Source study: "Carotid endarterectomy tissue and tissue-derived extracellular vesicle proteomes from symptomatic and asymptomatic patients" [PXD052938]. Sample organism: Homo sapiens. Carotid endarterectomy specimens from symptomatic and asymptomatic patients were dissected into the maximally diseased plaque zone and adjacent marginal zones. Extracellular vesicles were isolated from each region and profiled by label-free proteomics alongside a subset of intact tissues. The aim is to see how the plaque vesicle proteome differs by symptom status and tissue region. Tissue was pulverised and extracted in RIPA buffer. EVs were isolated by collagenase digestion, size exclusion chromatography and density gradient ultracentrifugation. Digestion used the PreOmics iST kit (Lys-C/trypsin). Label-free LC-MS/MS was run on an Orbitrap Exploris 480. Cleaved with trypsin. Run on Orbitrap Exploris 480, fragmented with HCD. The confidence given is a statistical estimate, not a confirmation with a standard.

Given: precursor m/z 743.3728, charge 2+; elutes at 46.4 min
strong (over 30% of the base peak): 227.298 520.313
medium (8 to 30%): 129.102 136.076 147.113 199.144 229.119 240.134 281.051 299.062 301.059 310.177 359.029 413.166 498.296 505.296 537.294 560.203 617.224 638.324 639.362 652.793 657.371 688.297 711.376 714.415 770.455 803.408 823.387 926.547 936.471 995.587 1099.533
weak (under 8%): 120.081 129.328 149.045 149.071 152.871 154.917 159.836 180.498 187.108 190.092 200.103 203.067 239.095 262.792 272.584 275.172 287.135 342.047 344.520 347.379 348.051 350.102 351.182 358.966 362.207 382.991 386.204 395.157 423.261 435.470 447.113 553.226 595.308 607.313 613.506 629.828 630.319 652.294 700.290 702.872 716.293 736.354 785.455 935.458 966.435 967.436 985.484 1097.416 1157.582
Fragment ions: 147.113 -> y1+, 310.177 -> y2+, 423.261 -> y3+, 520.313 -> y4+, 657.371 -> y5+, 770.455 -> y6+, 926.547 -> y8+, 537.294 -> y9++, 638.324 -> y11++, 413.166 -> b4+, 560.203 -> b5+, 617.224 -> b6+, 716.293 -> b7+, 966.435 -> b9+, 129.102 -> y1-H2O+, 505.296 -> y9-CH4SO++, 395.157 -> b4-H2O+, 553.226 -> b6-CH4SO+, 652.294 -> b7-CH4SO+, 688.297 -> a7+, 711.376 -> p-CH4SO++, 350.102 -> SDM[+15.9949] internal, 136.076 -> Imm-Y, 967.436 -> b9+ M+1
Possible sequences:
1. [-17.0265]-QVSDM[+15.9949]GVIHPLYK, probability 0.99
Intensity explained: 38% | Cleavages seen: 10 of 12 | Source protein: Beta-sarcoglycan (SGCB, Q16585) | Protein positions: 112-124 | Species: Homo sapiens | Precursor neutral mass: 1484.731 Da | Order not shown by the fragments: Q1-V2, S3-D4